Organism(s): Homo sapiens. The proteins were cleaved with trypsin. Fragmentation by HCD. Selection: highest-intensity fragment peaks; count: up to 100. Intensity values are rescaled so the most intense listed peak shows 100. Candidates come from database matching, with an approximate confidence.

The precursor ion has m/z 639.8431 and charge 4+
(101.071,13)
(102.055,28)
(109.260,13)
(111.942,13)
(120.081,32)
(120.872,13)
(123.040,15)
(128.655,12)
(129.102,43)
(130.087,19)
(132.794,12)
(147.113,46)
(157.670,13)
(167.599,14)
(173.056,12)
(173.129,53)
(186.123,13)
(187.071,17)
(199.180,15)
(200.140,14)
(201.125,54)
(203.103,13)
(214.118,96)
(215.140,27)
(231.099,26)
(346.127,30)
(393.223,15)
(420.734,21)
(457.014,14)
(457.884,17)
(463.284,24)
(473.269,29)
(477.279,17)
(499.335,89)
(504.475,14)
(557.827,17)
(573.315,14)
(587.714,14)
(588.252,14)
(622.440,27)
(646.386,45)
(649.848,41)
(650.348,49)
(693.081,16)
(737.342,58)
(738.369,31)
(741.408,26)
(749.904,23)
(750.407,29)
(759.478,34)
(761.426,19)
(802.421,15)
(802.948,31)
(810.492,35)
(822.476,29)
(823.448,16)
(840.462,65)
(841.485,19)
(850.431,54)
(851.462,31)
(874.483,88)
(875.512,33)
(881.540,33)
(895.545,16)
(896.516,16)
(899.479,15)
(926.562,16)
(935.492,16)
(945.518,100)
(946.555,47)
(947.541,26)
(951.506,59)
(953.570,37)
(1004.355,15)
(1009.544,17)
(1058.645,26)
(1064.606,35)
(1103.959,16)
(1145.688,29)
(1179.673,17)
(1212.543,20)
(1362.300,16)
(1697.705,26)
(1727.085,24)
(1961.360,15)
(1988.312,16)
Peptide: KPRIEESITEDLSLADLM[Oxidation]PRVK, probability 90%
Modifications: oxidation on M18
Calculated mass: 2555.3629 Da
Explained intensity: 28%
Peak identities: 147.113 y1, 499.335 y4, 874.483 y7, 945.518 y8, 473.269 y8^2+, 573.315 y10^2+, 802.421 y14^2+, 840.462 b7, 420.734 b7^2+, 477.279 b8^2+, 749.904 b13^2+, 899.479 b16^2+, 129.102 y1-H2O, 130.087 y1-NH3, 346.127 EES internal, 102.055 immonium E, 750.407 b13^2+ isotope